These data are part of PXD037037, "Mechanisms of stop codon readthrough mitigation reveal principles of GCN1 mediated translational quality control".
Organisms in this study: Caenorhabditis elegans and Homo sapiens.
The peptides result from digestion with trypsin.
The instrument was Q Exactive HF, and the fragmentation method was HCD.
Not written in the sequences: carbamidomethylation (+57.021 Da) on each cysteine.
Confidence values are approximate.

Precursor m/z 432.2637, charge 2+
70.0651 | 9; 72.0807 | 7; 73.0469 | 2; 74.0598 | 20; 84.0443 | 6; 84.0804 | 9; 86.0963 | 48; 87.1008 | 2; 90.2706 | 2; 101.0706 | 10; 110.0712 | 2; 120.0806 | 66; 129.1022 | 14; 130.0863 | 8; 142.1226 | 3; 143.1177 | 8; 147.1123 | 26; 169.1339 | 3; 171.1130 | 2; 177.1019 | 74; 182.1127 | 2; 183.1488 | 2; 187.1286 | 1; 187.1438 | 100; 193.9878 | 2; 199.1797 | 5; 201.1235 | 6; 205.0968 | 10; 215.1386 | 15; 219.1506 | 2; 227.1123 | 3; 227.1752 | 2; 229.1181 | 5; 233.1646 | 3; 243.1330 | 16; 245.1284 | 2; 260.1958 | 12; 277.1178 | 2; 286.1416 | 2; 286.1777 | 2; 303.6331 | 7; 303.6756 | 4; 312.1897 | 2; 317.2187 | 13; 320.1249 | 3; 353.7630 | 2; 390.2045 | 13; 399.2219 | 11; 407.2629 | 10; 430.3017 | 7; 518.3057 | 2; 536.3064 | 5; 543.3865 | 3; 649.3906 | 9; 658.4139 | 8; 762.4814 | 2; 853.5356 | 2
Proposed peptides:
1. TLLEFLK | 0.90
2. TIIEFIK | 0.05
Modifications: none; Elemental formula: C42H70N8O11; Calculated monoisotopic mass: 862.5164 Da; Mass error: -4.1 ppm; Backbone bonds with an ion: 6 of 6; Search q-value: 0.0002; Neutral mass: 862.513 Da; Residues the ladder does not order: none
Fragment ions under the best match: 147.11 y1, 260.20 y2, 407.26 y3, 536.31 y4, 649.39 y5, 762.48 y6, 215.14 b2, 129.10 y1-H2O, 130.09 y1-NH3, 74.06 a1, 187.14 a2, 199.18 internal-LL-CO, 227.18 internal-LL, 243.13 internal-LE, 277.12 internal-EF, 390.20 internal-LEF, 84.04 immonium E-H2O, 84.08 immonium K-NH3, 86.10 immonium L/I, 120.08 immonium F, 87.10 immonium L/I 13C